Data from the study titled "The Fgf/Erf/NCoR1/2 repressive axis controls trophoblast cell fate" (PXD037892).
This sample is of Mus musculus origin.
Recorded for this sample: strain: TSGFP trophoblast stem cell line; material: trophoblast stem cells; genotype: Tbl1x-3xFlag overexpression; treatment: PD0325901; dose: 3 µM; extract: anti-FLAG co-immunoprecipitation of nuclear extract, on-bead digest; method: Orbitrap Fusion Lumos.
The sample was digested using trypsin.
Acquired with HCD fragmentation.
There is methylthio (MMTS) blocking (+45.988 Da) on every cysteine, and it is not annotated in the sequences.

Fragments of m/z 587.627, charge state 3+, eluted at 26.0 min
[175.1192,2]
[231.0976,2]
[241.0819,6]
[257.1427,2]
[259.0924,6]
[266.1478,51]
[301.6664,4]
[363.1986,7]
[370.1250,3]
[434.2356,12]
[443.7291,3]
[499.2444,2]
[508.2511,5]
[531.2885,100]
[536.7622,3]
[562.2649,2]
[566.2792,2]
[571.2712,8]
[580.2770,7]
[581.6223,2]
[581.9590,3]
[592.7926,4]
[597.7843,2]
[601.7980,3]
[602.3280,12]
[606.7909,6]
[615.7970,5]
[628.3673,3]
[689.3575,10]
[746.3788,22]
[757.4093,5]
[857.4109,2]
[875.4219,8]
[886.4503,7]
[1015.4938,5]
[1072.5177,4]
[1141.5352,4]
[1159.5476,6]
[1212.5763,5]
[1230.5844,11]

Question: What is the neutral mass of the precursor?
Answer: 1759.859 Da, which is the difference m/z − 1.00728 multiplied by 3.

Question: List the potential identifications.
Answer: KKLEEEEEGSAPATSR
Probability: 99%

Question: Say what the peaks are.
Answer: 175.12 (y1) | 363.20 (y3) | 434.24 (y4) | 531.29 (y5) | 266.15 (y5 2+) | 602.33 (y6) | 301.67 (y6 2+) | 689.36 (y7) | 746.38 (y8) | 875.42 (y9) | 628.37 (b5) | 757.41 (b6) | 886.45 (b7) | 443.73 (b7 2+) | 1015.49 (b8) | 508.25 (b8 2+) | 1072.52 (b9) | 536.76 (b9 2+) | 1159.55 (b10) | 580.28 (b10 2+) | 1230.58 (b11) | 615.80 (b11 2+) | 257.14 (y5-H2O 2+) | 857.41 (y9-H2O) | 499.24 (b8-H2O 2+) | 1141.54 (b10-H2O) | 571.27 (b10-H2O 2+) | 1212.58 (b11-H2O) | 606.79 (b11-H2O 2+) | 581.62 (parent-H2O 3+) | 231.10 (int(EE-CO)) | 241.08 (int(EE-H2O)) | 259.09 (int(EE)) | 581.96 (parent-H2O 3+ M+1)